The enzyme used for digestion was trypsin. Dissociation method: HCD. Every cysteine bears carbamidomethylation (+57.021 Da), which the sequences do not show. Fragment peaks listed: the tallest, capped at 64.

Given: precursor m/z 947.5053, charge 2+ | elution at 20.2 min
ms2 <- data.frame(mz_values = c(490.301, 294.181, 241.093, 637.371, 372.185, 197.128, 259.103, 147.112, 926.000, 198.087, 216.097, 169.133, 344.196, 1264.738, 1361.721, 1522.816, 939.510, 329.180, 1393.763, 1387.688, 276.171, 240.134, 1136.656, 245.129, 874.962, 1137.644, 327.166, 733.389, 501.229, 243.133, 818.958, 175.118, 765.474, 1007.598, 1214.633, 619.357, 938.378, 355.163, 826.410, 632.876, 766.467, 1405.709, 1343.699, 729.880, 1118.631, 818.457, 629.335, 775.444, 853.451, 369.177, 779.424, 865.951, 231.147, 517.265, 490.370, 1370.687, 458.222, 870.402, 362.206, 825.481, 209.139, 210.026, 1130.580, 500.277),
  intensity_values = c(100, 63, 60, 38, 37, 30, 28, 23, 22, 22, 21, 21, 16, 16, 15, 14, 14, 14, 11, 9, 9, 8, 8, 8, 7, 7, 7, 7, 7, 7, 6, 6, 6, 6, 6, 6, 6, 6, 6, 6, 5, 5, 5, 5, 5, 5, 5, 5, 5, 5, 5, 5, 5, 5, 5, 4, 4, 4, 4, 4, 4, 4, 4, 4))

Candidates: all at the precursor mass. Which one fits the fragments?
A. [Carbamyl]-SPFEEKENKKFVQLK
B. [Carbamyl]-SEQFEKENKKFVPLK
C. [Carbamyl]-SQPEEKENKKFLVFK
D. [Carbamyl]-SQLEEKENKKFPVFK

(D)
How many b and y ions does each candidate match? 1 for A, 1 for B, 4 for C and 16 for D.

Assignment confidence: very strong
Annotation: {"147.11": "y1", "294.18": "y2", "490.30": "y4", "637.37": "y5", "765.47": "y6", "1007.60": "y8", "1136.66": "y9", "1264.74": "y10", "632.88": "y10^2", "1393.76": "y11", "1522.82": "y12", "818.46": "y13^2", "259.10": "b2", "372.19": "b3", "501.23": "b4", "629.34": "b10^2", "276.17": "y2-H2O", "1118.63": "y9-H2O", "241.09": "b2-H2O", "355.16": "b3-NH3", "1387.69": "b11-NH3", "865.95": "b14-NH3^2", "344.20": "a3", "169.13": "internal PV-CO", "197.13": "internal PV", "243.13": "internal LE", "245.13": "internal FP", "818.96": "y13^2+i"}